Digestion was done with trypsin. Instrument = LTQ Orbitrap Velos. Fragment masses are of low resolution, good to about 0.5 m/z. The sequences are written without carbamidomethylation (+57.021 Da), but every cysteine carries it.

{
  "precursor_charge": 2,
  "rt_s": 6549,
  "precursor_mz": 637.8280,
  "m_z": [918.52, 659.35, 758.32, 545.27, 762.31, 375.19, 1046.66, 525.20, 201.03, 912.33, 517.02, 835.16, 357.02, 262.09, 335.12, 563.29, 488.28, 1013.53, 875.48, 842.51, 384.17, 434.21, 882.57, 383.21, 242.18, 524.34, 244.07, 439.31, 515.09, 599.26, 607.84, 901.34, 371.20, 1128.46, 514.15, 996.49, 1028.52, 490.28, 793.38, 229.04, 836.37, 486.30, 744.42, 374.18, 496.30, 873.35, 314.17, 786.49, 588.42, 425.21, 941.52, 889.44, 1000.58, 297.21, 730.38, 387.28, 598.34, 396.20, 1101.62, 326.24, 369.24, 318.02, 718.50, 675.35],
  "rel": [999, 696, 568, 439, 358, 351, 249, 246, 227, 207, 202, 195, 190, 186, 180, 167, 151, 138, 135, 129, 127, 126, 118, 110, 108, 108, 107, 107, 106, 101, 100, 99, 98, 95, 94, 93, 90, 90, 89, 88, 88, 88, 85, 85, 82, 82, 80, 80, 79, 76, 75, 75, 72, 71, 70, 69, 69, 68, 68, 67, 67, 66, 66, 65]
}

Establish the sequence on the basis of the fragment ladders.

For precursor m/z 637.8280 and charge 2+: neutral mass 1273.641 Da.

Here is the y series, read from the C-terminus and starting from water plus a proton (19.018):
y2 262.09: +243.07 = a gap (could be D + K/Q, or E + N, or G + W, or R + S, in either order)
y3 375.19: +113.10 = L/I
y4 488.28: +113.09 = L/I
y5 545.27: +56.99 = G
y6 659.35: +114.08 = N
y7 758.32: +98.97 = V
y8 918.52: +160.20 = C(+57.02)
y9 1046.66: +128.14 = K/Q
Remaining mass between the last y ion and MH+: 227.99 = a gap (could be D + L/I, or E + V, or M + P, or N + N, in either order)

b-ion series, N-terminus onward, starting at 1.007 (a proton):
b2 229.04: +228.03 = a gap (could be D + L/I, or E + V, or M + P, or N + N, in either order)
b3 357.02: +127.98 = K/Q
b4 517.02: +160.00 = C(+57.02)
b6 730.38: +213.36 = a gap (could be G + R, or N + V, in either order)
b(n) 1013.53: +283.15 = a gap (could be P + W, in either order)
b(n) 1128.46: +114.93 = D
From the last b ion to the whole peptide (MH+ - H2O): 128.18 = K/Q

The steps fix <gap 228.03>(K/Q)CVNGLLD(K/Q), where a mass stands for residues that they leave open. Any L could be I.

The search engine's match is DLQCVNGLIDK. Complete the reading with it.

Gap 228.03 -> DL (228.111)
Total: 1273.634 Da calculated, 1273.641 Da from the precursor.

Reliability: very strong, 99%
Interpreted peaks: 201.03 is a2; 229.04 is b2; 244.07 is y2-H2O; 262.09 is y2; 357.02 is b3; 375.19 is y3; 488.28 is y4; 517.02 is b4; 545.27 is y5; 598.34 is b5-H2O; 599.26 is b5-NH3; 659.35 is y6; 730.38 is b6; 758.32 is y7; 901.34 is y8-NH3; 918.52 is y8; 996.49 is b9-NH3; 1013.53 is b9; 1028.52 is y9-H2O; 1046.66 is y9; 1128.46 is b10